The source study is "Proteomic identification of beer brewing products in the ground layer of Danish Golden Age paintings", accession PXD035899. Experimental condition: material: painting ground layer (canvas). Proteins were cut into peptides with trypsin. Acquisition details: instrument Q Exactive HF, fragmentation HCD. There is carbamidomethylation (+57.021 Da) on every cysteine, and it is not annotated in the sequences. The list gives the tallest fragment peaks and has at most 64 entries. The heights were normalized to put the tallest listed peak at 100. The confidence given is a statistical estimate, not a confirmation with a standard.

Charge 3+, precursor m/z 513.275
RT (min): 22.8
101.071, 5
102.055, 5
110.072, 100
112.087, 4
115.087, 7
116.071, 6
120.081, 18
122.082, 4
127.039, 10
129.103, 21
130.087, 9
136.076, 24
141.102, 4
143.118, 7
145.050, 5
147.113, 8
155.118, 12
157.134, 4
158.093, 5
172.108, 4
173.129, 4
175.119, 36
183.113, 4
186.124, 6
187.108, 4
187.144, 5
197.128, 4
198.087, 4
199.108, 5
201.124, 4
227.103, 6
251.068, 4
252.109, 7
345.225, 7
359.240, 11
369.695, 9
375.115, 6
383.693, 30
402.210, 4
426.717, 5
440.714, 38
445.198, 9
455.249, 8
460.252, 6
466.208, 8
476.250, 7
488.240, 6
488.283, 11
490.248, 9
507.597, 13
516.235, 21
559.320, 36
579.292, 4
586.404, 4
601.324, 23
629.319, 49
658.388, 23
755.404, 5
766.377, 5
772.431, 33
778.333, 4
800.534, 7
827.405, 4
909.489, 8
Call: RCQAIHNVAEAIR
Est. probability: 99%
Other candidates: -
Molecular formula: C63H108N24O19S | Calculated monoisotopic mass: 1536.7943 Da | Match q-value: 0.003 | Neutral mass: 1536.803 Da | Order not shown by the fragments: R1-Q3, A11-I12
Assigned peaks:
  101.071 imm Q
  102.055 imm E
  110.072 imm H
  112.087 imm R-NH3
  158.093 y1-NH3
  175.119 y1
  252.109 internal HN
  359.240 y3
  383.693 b6(2+)
  440.714 b7(2+)
  445.198 b3
  455.249 y8(2+)
  488.240 a4
  488.283 y4
  490.248 b8(2+)
  507.597 precursor-NH3(3+)
  516.235 b4
  559.320 y5
  601.324 a5
  629.319 b5
  658.388 y6
  755.404 y7-NH3
  766.377 b6
  772.431 y7
  909.489 y8